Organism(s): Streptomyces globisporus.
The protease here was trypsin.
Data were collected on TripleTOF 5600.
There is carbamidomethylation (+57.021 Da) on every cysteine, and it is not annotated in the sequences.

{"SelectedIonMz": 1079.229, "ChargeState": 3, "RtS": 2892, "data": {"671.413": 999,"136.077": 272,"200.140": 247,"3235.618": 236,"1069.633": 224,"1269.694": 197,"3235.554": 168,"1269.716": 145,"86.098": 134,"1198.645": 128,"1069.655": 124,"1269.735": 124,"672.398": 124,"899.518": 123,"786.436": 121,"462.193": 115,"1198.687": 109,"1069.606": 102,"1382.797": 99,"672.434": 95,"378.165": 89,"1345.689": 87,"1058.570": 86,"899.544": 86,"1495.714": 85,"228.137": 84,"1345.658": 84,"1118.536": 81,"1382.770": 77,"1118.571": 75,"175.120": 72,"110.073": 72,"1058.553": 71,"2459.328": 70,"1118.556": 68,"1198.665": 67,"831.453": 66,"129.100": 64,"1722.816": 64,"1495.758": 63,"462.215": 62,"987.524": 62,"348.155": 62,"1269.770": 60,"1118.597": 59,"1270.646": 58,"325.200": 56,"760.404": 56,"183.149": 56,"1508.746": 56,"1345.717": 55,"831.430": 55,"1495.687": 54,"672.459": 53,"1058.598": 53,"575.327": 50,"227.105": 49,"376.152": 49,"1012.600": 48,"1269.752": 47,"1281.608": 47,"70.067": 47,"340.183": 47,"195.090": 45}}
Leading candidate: NLPIGHGLNAATGEYVDMIAEGILDPAKVTR (98%)
Elemental formula: C142H231N39O45S | Backbone bonds with an ion: 15 of 30 | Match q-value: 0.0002 | Protein match: Chaperonin GroEL (groL, A0A423V5M7) | Residues: 468-498 | Order taken from the database: N1-L2, P3-A10, T12-E14, V16-D17, P26-T30
Annotation:
y(1) 175.12
y(6) 671.41
y(7) 786.44
y(8) 899.52
y(9) 1012.60
y(10) 1069.63
y(11) 1198.69
y(12) 1269.72
y(13) 1382.80
b(2) 228.14
b(10) 987.52
b(11) 1058.57
b(14) 1345.69
b(15) 1508.75
b(17) 1722.82
y(29)-H2O 2+ 1495.76
b(13)-H2O 1198.65
a(2) 200.14
YVD internal 378.17
PIGHGL internal 575.33
Imm-P 70.07
Imm-L/I 86.10
Imm-H 110.07
Imm-Y 136.08